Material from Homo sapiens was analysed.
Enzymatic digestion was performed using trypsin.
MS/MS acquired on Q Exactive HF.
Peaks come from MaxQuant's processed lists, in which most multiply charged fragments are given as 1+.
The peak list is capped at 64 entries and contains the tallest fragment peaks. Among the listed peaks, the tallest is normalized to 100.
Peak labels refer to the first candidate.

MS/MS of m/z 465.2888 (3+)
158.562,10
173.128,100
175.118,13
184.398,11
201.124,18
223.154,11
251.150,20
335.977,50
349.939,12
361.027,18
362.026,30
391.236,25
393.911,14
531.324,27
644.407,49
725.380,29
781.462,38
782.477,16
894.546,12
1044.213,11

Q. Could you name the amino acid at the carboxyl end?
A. Arginine (R)

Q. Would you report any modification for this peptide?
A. No reportable modification.

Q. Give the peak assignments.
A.
y1 +R 175.118
y5 531.324
y6 +L 644.407
y7 +H 781.462
y7^2+ 391.236
y8 +I 894.546
b2 +SL 201.124
a2 173.128
internal-IH-28 223.154
internal-IH 251.150

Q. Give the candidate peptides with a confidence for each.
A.
1) SLISVIHLITAAR (prob. 99%)